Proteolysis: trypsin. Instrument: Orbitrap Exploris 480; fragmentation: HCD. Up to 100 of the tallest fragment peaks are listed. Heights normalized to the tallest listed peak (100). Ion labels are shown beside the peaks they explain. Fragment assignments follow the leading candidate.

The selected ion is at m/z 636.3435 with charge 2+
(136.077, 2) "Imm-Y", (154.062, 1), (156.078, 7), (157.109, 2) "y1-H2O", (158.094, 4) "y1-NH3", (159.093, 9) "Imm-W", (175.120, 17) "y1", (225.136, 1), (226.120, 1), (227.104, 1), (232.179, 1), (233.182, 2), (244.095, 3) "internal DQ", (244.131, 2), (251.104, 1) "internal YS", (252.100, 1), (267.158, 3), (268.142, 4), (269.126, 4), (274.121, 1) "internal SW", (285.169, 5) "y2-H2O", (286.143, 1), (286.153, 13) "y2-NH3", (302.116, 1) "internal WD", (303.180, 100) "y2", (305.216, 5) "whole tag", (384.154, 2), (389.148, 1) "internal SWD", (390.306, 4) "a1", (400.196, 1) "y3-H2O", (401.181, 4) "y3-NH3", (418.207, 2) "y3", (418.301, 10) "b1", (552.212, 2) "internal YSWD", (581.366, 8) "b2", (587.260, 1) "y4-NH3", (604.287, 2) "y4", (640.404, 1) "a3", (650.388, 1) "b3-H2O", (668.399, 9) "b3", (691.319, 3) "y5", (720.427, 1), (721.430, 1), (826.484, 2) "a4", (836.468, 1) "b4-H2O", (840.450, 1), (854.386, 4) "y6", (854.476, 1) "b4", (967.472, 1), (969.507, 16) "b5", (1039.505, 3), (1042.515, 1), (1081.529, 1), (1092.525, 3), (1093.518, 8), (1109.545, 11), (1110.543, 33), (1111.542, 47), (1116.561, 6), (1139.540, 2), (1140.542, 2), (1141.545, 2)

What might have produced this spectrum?
1. (tmtpro)-LYSWDQR (99%)

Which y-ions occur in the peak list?
y1, y2, y3, y4, y5 and y6.

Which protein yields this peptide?
Protein XRP2 (Rp2, Q9EPK2), residues 23 to 29.

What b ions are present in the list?
b1, b2, b3, b4 and b5.